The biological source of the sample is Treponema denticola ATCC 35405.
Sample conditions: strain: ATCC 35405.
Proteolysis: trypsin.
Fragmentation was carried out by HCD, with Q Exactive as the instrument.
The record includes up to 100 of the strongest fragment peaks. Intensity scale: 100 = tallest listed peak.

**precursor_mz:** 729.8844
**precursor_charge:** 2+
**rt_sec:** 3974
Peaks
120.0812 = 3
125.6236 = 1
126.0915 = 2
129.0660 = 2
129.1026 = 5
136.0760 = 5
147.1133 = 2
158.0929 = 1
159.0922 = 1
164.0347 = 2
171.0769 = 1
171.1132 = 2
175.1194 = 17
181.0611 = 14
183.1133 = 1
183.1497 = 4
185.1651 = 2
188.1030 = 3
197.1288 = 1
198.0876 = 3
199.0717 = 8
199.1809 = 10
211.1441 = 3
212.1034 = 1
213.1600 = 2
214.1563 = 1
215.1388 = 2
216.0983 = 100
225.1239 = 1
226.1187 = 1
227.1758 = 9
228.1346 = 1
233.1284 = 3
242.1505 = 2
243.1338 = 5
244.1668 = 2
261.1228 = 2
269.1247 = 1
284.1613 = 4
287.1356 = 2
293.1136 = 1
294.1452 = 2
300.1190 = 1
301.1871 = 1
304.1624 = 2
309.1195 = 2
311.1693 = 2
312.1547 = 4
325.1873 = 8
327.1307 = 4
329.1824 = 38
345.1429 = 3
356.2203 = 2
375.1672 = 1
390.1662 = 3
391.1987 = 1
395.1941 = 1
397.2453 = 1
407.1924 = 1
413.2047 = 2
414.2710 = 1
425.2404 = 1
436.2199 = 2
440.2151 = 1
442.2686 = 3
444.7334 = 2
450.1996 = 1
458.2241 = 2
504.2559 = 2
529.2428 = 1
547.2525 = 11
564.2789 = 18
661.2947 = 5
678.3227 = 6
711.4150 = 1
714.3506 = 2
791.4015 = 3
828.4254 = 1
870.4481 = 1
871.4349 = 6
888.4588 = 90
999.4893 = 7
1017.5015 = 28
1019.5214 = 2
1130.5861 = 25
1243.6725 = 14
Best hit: SQLLEPLNPYER (0.99)
Modified residues: none | Elemental formula: C65H103N17O21 | Calculated monoisotopic mass: 1457.7514 Da | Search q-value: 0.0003 | From protein: RNA-binding protein KhpB (khpB, Q73JM2) | Observed mass: 1457.754 Da
Matched peaks:
175.1194: y1
304.1624: y2
564.2789: y4
678.3227: y5
791.4015: y6
888.4588: y7
444.7334: y7^2+
1017.5015: y8
1130.5861: y9
1243.6725: y10
216.0983: b2
329.1824: b3
442.2686: b4
158.0929: y1-NH3
287.1356: y2-NH3
450.1996: y3-NH3
547.2525: y4-NH3
661.2947: y5-NH3
870.4481: y7-H2O
871.4349: y7-NH3
436.2199: y7-NH3^2+
999.4893: y8-H2O
198.0876: b2-H2O
199.0717: b2-NH3
311.1693: b3-H2O
312.1547: b3-NH3
425.2404: b4-NH3
188.1030: a2
301.1871: a3
414.2710: a4
183.1497: PL-CO internal
199.1809: LL-CO internal
211.1441: PL internal
212.1034: NP internal
214.1563: QL-CO internal
215.1388: LE-CO internal
225.1239: LE-H2O internal
227.1758: LL internal
228.1346: LN internal
233.1284: PY-CO internal
242.1505: QL internal
243.1338: LE internal
261.1228: PY internal
293.1136: YE internal
325.1873: PLN internal
356.2203: LLE internal
375.1672: NPY internal
390.1662: PYE internal
714.3506: PLNPYE internal
136.0760: imm. Y